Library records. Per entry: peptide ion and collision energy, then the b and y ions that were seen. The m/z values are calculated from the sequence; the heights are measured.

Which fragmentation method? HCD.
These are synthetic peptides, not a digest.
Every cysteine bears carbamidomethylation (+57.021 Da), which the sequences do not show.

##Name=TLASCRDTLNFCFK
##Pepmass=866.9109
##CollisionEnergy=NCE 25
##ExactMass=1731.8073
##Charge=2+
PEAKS
m_z: 147.113 | ab: 43 | annotation: y1
m_z: 215.139 | ab: 41 | annotation: b2
m_z: 294.181 | ab: 100 | annotation: y2
m_z: 454.212 | ab: 71 | annotation: y3
m_z: 566.774 | ab: 21 | annotation: b10^2+
m_z: 601.280 | ab: 48 | annotation: y4
m_z: 640.309 | ab: 33 | annotation: b11^2+
m_z: 689.340 | ab: 13 | annotation: b6
m_z: 715.323 | ab: 47 | annotation: y5
m_z: 720.324 | ab: 20 | annotation: b12^2+
m_z: 724.326 | ab: 19 | annotation: y11^2+
m_z: 759.845 | ab: 49 | annotation: y12^2+
m_z: 804.367 | ab: 61 | annotation: b7
m_z: 828.407 | ab: 9 | annotation: y6
m_z: 905.415 | ab: 18 | annotation: b8
m_z: 929.455 | ab: 36 | annotation: y7
m_z: 1018.499 | ab: 51 | annotation: b9
m_z: 1044.482 | ab: 12 | annotation: y8
m_z: 1132.542 | ab: 50 | annotation: b10
m_z: 1279.610 | ab: 67 | annotation: b11
m_z: 1360.614 | ab: 7 | annotation: y10
m_z: 1439.641 | ab: 66 | annotation: b12
m_z: 1586.709 | ab: 35 | annotation: b13

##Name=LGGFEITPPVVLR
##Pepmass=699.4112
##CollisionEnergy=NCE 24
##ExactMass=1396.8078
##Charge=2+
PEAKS
m_z: 171.113 | ab: 7 | annotation: b2
m_z: 175.119 | ab: 6 | annotation: y1
m_z: 228.134 | ab: 23 | annotation: b3
m_z: 288.203 | ab: 6 | annotation: y2
m_z: 375.203 | ab: 7 | annotation: b4
m_z: 504.245 | ab: 33 | annotation: b5
m_z: 617.329 | ab: 26 | annotation: b6
m_z: 680.445 | ab: 97 | annotation: y6
m_z: 718.377 | ab: 24 | annotation: b7
m_z: 781.493 | ab: 100 | annotation: y7
m_z: 894.577 | ab: 36 | annotation: y8
m_z: 1023.620 | ab: 25 | annotation: y9

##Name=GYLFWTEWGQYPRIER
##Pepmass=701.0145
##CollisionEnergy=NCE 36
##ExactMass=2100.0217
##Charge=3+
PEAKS
m_z: 175.119 | ab: 48 | annotation: y1
m_z: 221.092 | ab: 52 | annotation: b2
m_z: 334.176 | ab: 33 | annotation: b3
m_z: 417.235 | ab: 15 | annotation: y6^2+
m_z: 417.246 | ab: 15 | annotation: y3
m_z: 509.775 | ab: 10 | annotation: y8^2+
m_z: 602.815 | ab: 71 | annotation: y9^2+
m_z: 667.324 | ab: 42 | annotation: b5
m_z: 667.336 | ab: 42 | annotation: y10^2+
m_z: 670.399 | ab: 6 | annotation: y5
m_z: 717.860 | ab: 87 | annotation: y11^2+
m_z: 810.900 | ab: 100 | annotation: y12^2+
m_z: 884.434 | ab: 76 | annotation: y13^2+
m_z: 940.976 | ab: 18 | annotation: y14^2+